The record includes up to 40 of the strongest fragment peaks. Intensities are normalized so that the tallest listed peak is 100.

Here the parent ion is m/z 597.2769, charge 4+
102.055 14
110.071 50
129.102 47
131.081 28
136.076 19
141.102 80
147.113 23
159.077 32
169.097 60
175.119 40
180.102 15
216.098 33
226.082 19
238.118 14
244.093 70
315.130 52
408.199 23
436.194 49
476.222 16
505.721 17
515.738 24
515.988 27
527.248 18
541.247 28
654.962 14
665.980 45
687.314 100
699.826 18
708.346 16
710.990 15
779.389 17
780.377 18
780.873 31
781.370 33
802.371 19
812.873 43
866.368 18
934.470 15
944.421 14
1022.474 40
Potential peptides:
1) ASPAPGSGHPEGPGAHLDM(ox)NSLDR, good, 90%
Formula: C98H152N32O36S; Share of listed intensity explained: 42%; Bonds covered: 8 of 23; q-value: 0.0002; From protein: Mitochondrial import receptor subunit TOM70 (TOMM70, O94826); Organism: Homo sapiens; Observed mass: 2385.078 Da; Order taken from the database: A1-S2, G6-H9, P10-E11, G12-L17, D18-D23
Peaks accounted for: y1 175.119, y7 866.368, y13++ 699.826, y15++ 812.873, y19+++ 654.962, y20+++ 687.314, y21+++ 710.990, b2 159.077, y7-CH4SO 802.371, y15-CH4SO++ 780.873, y18-H2O++ 944.421, b3-H2O 238.118, a2 131.081, internal PGSGH 436.194, Imm-E 102.055, Imm-H 110.071, y15-CH4SO++ iso1 781.370

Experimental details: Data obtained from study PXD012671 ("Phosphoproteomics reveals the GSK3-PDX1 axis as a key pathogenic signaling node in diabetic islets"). Species listed for the study: Homo sapiens and Mus musculus. Sample details: material: pancreatic islets. Cleaved with trypsin. Run on Q Exactive, fragmented with HCD.